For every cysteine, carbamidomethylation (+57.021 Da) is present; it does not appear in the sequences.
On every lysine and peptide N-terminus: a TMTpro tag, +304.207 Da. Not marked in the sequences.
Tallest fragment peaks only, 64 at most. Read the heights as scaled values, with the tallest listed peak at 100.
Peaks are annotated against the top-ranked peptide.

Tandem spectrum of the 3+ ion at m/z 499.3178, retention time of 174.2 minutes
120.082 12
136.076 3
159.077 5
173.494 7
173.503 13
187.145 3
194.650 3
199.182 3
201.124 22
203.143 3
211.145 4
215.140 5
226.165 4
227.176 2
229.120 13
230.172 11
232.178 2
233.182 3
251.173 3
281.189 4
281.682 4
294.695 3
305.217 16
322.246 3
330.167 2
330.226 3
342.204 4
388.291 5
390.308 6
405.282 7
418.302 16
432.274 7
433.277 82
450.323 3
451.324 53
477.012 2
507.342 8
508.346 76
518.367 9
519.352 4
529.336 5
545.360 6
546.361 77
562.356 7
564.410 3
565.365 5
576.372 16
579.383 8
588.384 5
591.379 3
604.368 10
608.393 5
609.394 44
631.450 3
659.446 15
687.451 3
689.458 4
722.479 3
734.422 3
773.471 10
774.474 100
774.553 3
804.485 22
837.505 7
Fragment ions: y1 +K at 451.324 | y1++ at 226.165 | y2 +G at 508.346 | y3 +T at 609.394 | y4 +I at 722.479 | y5 +D at 837.505 | b1 +Q at 433.277 | b2 +L at 546.361 | b3 +I at 659.446 | b4 +D at 774.474 | y3-H2O at 591.379 | b2-NH3 at 529.336 | a1 at 405.282 | a2 at 518.367 | a3 at 631.450 | int. TG at 159.077 | int. IT-CO at 187.145 | int. LI-CO at 199.182 | int. ID-CO at 201.124 | int. IT at 215.140 | int. LI at 227.176 | int. ID at 229.120 | int. DIT at 330.167 | int. LID at 342.204 | intact tag at 305.217
Ranked matches: {"QLIDITGK": "high, 99%"}
Modifications: only the fixed ones
Calculated monoisotopic mass: 1494.9267 Da
Mass error: +3.3 ppm
Share of listed intensity explained: 70%
Observed mass: 1494.932 Da
Stretches of unproven order: none

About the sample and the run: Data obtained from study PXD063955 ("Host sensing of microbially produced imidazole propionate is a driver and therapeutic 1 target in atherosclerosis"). Material from Mus musculus was analysed. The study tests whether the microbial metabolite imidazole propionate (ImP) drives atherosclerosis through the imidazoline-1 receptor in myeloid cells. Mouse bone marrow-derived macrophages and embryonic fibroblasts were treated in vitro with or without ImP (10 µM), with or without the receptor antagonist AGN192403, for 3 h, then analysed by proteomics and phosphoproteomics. The enzyme used for digestion was trypsin. Setup: Orbitrap Fusion, HCD.